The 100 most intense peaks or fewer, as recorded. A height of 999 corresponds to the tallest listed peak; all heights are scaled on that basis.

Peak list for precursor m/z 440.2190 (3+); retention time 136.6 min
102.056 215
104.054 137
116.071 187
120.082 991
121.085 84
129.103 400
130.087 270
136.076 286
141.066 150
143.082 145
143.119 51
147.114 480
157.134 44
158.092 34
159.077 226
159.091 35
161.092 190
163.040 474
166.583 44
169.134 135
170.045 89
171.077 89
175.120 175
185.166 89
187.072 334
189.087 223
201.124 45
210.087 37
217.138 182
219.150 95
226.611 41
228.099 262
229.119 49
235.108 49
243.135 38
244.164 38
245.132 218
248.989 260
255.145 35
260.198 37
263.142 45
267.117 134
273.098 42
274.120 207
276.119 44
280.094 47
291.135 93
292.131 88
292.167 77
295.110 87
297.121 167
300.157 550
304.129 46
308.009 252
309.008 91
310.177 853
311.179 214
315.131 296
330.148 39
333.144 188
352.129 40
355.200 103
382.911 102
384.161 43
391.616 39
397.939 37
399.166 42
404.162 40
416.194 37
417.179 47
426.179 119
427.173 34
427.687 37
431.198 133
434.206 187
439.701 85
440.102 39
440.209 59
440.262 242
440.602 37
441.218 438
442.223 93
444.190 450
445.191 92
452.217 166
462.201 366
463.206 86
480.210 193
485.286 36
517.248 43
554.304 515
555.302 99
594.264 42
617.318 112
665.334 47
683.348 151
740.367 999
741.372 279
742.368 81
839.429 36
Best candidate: STGSFVGELMYK (prob. 0.99)
Modifications: none
Precursor error: +5.8 ppm
Intensity explained: 65%
Bond coverage: 8 of 11
Fragment annotation: 102.056 immonium E; 104.054 immonium M; 120.082 immonium F; 121.085 immonium F M+1; 129.103 y1-18; 130.087 y1-17; 136.076 immonium Y; 141.066 int. TG-18; 147.114 y1; 159.077 int. TG; 161.092 a2; 171.077 b2-18; 187.072 int. GE; 189.087 b2; 217.138 int. LM-28; 228.099 b3-18; 235.108 int. SF; 243.135 int. EL; 245.132 int. LM; 267.117 int. MY-28; 274.120 int. GSF-18; 292.131 int. GSF; 292.167 y2-18; 295.110 int. MY; 300.157 int. GEL; 310.177 y2; 311.179 y2 M+1; 315.131 b4-18; 333.144 b4; 431.198 int. GELM; 452.217 a5; 462.201 b5-18; 463.206 b5-18 M+1; 480.210 b5; 554.304 y4; 555.302 y4 M+1; 665.334 y5-18; 683.348 y5; 740.367 y6; 741.372 y6 M+1; 839.429 y7

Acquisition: Derived from Homo sapiens. enzyme=trypsin. MS2 fragmentation method: HCD.